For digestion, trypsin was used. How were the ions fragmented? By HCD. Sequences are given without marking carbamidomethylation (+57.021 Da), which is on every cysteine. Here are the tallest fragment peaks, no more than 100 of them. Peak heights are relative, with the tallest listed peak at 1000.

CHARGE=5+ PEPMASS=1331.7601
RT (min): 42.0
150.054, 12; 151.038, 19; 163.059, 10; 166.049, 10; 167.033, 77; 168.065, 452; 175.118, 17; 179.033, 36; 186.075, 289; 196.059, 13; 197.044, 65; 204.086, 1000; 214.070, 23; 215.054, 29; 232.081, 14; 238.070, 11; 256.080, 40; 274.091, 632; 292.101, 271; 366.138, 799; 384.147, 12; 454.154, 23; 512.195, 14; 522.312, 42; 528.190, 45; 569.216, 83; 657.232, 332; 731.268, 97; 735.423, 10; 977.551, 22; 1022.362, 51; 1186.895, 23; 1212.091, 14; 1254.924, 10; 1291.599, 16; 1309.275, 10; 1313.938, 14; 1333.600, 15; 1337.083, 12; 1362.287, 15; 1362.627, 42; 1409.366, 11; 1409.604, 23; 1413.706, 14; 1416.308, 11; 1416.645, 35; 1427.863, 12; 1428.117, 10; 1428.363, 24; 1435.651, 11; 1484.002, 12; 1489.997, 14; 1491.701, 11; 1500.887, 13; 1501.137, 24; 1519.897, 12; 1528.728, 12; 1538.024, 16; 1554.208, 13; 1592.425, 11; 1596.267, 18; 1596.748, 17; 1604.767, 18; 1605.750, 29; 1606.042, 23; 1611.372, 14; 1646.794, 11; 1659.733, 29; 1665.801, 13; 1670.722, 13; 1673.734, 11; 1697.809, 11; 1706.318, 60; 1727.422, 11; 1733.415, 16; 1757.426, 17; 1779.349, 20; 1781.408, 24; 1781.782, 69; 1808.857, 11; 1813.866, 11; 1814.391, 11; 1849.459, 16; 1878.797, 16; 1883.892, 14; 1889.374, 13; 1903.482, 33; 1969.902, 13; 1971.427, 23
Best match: INGTQICPNDLVAFHDFSSDLENVPHLR plus an N-glycan near 3446 Da; its composition is open - highly likely, 90%
Matched peaks:
204.086 oxonium HexNAc
366.138 oxonium HexHexNAc
274.091 oxonium NeuAc-H2O
168.065 oxonium HexNAc-2H2O
657.232 oxonium HexHexNAcNeuAc
186.075 oxonium HexNAc-H2O
292.101 oxonium NeuAc
1706.318 Y1²⁺
528.190 oxonium Hex2HexNAc
522.312 y_4
977.551 y_8
1779.349 Y1+Fuc²⁺
1604.767 Y0²⁺
175.118 y_1
1291.599 y_22²⁺
512.195 oxonium HexHexNAcFuc
1413.706 y_12
1883.892 y_16
1969.902 Y4²⁺
1665.801 y_14
1528.728 y_13
735.423 y_6